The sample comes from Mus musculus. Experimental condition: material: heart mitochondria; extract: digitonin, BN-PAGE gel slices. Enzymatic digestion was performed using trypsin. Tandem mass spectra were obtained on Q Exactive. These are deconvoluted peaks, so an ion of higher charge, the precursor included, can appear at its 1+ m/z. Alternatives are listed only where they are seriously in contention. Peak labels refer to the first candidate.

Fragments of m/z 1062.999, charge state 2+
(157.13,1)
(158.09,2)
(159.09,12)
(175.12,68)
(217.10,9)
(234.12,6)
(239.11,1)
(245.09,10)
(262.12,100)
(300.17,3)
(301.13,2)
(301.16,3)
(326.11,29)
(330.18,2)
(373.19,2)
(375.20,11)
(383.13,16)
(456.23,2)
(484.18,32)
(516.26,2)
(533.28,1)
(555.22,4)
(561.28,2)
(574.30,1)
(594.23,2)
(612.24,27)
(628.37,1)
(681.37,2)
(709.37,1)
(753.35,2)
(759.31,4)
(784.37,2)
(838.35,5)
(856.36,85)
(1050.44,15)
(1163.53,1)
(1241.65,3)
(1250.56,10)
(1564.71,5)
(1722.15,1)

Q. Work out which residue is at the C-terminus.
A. Arginine, R.

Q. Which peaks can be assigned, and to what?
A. [(262.12, "b2"), (856.36, "y8"), (175.12, "y1"), (484.18, "y4"), (326.11, "y2"), (612.24, "y6"), (383.13, "y3"), (1050.44, "y10"), (159.09, "immonium W"), (375.20, "b3"), (1250.56, "y12"), (245.09, "b2-17"), (234.12, "a2"), (838.35, "y8-18"), (1564.71, "y16"), (759.31, "y7"), (555.22, "y5"), (300.17, "int IW"), (301.13, "int WGG"), (561.28, "b4"), (373.19, "int PFGA"), (594.23, "y6-18"), (158.09, "y1-17"), (1163.53, "y11")]

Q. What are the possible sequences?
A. FNIWGGSLSLGHPFGATGC[Trioxidation]R (90%)